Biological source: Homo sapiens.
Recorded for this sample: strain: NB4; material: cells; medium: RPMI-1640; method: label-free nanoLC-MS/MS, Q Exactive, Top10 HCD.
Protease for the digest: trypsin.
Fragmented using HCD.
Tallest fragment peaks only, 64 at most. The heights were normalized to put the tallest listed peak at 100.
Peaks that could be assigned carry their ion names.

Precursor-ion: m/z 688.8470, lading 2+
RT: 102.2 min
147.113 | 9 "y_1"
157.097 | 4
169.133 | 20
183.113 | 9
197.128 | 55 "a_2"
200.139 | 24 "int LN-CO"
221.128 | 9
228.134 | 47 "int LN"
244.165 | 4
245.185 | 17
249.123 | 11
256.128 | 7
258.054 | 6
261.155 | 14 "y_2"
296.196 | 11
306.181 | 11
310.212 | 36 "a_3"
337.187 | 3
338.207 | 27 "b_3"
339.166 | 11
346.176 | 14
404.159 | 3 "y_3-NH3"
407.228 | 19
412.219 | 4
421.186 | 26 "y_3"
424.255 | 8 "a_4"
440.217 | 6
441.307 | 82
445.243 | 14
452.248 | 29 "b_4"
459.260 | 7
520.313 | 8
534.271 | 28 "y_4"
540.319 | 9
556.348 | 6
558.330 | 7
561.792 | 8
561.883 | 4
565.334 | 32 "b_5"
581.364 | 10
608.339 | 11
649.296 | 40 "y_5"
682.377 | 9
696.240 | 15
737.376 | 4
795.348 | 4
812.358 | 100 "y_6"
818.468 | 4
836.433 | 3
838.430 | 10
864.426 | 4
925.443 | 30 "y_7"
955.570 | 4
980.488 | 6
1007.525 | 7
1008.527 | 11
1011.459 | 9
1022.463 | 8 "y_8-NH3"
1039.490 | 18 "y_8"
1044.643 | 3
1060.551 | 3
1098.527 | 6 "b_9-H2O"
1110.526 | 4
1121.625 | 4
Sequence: (-17.03)-QILNIYDLC(+57.02)NK, probability 0.99
Modified residues: cyclisation to pyroglutamate on the N-terminus and carbamidomethylation on C9 | Error: -0.8 ppm | Intensity explained: 55% | Bond coverage: 8 of 10 | Protein match: Vacuolar protein sorting-associated protein 11 homolog (VPS11, Q9H270) | Residues: 309-319 | Protein's organism: Homo sapiens | Observed mass: 1375.679 Da